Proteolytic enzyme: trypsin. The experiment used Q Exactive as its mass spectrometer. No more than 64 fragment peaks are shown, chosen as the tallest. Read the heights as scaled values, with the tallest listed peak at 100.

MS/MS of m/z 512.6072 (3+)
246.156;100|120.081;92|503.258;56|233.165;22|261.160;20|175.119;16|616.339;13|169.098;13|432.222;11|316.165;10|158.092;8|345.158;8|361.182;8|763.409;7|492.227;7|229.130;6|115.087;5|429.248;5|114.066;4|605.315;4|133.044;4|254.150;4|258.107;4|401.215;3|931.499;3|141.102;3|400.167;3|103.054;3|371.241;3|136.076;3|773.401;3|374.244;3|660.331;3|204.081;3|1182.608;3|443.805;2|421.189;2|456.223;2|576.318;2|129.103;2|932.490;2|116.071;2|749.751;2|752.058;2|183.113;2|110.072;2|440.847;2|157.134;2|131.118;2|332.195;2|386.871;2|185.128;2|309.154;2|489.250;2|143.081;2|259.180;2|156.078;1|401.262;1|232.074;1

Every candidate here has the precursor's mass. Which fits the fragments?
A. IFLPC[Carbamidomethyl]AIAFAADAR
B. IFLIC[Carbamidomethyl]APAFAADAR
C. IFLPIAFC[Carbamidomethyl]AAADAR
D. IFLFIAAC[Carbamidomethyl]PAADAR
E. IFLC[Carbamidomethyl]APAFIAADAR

Choice E (IFLC[Carbamidomethyl]APAFIAADAR). Match counts for b and y ions: 7 for A, 7 for B, 7 for C, 7 for D and 12 for E.

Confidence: 99%
Peak labels:
mz,ion
115.09,int(AA-CO)
120.08,Imm-F
133.04,Imm-C(cam)
141.10,int(AP-CO)
143.08,int(AA)
157.13,int(IA-CO)
158.09,y1-NH3
169.10,int(AP)
175.12,y1
185.13,int(IA)
204.08,int(C[Carbamidomethyl]A-CO)
229.13,y2-NH3
232.07,int(C[Carbamidomethyl]A)
233.17,a2
246.16,y2
258.11,int(AAD)
261.16,b2
316.17,int(PAF)
332.20,int(AFI)
345.16,int(LC[Carbamidomethyl]A)
361.18,y3
374.24,b3
400.17,int(C[Carbamidomethyl]APA)
421.19,int(FLC[Carbamidomethyl])
429.25,int(PAFI)
432.22,y4
492.23,int(FLC[Carbamidomethyl]A)
503.26,y5
605.32,b5
616.34,y6
763.41,y7
773.40,b7
931.50,y9